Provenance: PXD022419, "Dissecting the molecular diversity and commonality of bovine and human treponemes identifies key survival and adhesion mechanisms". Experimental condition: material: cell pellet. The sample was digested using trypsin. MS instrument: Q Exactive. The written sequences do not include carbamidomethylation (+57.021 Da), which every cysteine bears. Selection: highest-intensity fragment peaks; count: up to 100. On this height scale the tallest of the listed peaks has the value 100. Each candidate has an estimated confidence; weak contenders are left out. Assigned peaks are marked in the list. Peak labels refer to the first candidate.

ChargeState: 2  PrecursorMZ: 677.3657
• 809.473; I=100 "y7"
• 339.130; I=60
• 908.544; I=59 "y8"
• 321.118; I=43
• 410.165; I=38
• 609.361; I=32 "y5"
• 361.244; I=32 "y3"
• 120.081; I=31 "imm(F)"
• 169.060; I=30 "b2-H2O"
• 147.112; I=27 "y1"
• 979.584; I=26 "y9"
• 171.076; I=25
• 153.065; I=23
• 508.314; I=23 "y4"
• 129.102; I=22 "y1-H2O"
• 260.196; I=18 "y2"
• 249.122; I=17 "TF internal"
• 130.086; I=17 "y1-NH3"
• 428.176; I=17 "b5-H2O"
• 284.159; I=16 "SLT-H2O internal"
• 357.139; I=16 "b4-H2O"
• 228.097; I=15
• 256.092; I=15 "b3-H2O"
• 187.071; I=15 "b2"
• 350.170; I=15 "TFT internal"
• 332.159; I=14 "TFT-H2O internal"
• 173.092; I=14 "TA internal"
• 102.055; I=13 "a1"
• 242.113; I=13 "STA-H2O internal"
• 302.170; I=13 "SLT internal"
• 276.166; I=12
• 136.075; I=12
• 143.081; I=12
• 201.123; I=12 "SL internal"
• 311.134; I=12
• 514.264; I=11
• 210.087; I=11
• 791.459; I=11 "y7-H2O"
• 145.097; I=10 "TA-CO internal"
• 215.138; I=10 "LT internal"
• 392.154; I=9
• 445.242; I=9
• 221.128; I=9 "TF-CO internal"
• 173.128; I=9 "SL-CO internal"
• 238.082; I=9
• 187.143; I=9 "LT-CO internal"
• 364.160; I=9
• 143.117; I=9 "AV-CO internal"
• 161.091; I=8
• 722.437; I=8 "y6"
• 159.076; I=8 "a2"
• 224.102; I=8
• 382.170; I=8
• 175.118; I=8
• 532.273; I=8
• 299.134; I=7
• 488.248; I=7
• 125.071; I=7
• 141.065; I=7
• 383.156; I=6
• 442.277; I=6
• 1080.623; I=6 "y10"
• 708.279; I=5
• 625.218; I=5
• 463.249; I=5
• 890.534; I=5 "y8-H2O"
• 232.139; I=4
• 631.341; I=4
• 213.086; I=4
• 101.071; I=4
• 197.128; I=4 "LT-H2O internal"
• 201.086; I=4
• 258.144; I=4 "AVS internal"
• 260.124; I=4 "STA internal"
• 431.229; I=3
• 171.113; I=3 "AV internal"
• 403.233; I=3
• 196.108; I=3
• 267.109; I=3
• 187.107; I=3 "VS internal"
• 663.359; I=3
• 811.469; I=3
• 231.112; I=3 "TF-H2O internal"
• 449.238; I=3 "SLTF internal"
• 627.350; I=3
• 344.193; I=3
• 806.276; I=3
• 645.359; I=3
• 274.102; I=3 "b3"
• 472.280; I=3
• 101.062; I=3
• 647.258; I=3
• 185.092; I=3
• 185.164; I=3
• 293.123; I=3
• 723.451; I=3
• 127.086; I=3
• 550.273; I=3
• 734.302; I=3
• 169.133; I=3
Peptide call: EGSTAVSLTFTLK
Assignment confidence: almost certain
Mods: none | Error: -1.4 ppm | Share of listed intensity explained: 60% | Protein: Lipocalin-like domain-containing protein (HMPREF9195_00855, A0AA87NSW2) | Order not fixed by the main ion series: E1-G2